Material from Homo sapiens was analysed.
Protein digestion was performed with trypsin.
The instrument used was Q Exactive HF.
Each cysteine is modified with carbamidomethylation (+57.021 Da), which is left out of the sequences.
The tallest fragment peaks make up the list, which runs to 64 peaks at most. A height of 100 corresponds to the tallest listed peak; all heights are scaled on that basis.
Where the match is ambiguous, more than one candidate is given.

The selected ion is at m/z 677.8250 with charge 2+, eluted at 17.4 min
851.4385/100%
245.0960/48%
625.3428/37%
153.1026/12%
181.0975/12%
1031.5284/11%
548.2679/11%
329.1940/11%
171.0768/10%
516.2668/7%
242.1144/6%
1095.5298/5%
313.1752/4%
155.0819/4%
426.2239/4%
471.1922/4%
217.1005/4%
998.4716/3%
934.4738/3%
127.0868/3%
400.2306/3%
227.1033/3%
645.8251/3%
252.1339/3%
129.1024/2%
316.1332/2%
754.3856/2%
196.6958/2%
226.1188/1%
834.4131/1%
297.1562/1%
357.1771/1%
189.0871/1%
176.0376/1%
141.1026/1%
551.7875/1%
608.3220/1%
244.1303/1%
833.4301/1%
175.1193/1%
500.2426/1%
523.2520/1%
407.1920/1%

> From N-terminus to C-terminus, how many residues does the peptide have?
Residue count: 13.

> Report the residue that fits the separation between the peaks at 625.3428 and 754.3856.
Taking the difference yields 129.0428, in agreement with glutamate (E), residue mass 129.0426.

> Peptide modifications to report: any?
Yes, it carries oxidation on M5.

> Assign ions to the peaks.
175.1193 [y1], 329.1940 [y3], 400.2306 [y4], 625.3428 [y6], 313.1752 [y6++], 754.3856 [y7], 851.4385 [y8], 426.2239 [y8++], 998.4716 [y9], 1095.5298 [y10], 548.2679 [y10++], 189.0871 [b2], 357.1771 [b4], 608.3220 [y6-NH3], 833.4301 [y8-H2O], 834.4131 [y8-NH3], 934.4738 [y9-CH4SO], 1031.5284 [y10-CH4SO], 516.2668 [y10-CH4SO++], 171.0768 [b2-H2O], 242.1144 [b3-H2O], 645.8251 [precursor-CH4SO++], 127.0868 [internal PG-CO], 155.0819 [internal PG], 217.1005 [internal PM[Oxidation]-CO], 226.1188 [internal PQ], 227.1033 [internal PE], 245.0960 [internal PM[Oxidation]], 297.1562 [internal PQA], 316.1332 [internal APM[Oxidation]], 471.1922 [internal PM[Oxidation]PE], 523.2520 [internal PEPQA]

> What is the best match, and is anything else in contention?
TSAPM[Oxidation]PEPQAPGR
Probability: 99%
Lower-ranked matches: none in contention

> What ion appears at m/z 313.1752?
At m/z 313.1752 the ion is y6++, which denotes the last 6 residues (PQAPGR), charge 2+.

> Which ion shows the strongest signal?
At m/z 851.4385 the ion is y8, which denotes the last 8 residues (PEPQAPGR), charge 1+.